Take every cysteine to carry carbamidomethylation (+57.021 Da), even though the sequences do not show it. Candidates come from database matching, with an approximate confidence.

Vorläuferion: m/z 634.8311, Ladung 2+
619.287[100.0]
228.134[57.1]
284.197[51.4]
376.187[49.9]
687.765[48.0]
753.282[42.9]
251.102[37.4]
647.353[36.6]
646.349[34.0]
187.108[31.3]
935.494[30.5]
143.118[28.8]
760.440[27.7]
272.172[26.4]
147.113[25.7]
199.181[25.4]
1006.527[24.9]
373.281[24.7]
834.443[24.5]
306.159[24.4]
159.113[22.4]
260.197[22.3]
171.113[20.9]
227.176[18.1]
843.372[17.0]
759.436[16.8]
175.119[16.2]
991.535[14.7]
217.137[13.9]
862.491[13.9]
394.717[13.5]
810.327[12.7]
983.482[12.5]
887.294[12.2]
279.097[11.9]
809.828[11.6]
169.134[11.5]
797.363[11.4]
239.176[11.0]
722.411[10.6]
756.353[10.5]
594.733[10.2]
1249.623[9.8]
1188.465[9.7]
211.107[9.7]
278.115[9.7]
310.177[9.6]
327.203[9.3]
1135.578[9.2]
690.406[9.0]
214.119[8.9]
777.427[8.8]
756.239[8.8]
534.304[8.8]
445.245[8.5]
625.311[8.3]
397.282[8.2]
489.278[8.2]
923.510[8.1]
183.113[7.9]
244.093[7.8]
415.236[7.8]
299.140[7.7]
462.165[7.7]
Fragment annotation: 147.11 [y1 +K], 310.18 [y2 +Y], 722.41 [y6], 983.48 [y8 +NM(ox)], 187.11 [b2 +SV], 159.11 [a2]
ID: SVVNM(ox)ADLIYK
Estimated confidence: fairly high
Competing matches: n/a
PTMs: oxidation on M5
Molecular formula: C56H93N13O18S
Calculated mass: 1267.6482 Da
Matched intensity: 9%
Bond coverage: 5 of 10
Organism: Bos taurus
Apparently also in the isolation window: GIIIMGEDDDSHPSEMR (3+, m/z 634.62): 171.11 [b2], 175.12 [y1], 284.20 [b3], 306.16 [y2], 397.28 [b4], 619.29 [y5], 843.37 [y7], 1188.47 [y10]

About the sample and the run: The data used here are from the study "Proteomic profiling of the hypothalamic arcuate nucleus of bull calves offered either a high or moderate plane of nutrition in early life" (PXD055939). Sample: Bos taurus. Sample details: material: hypothalamic arcuate nucleus. Protease: trypsin. Run on Q Exactive HF, fragmented with HCD.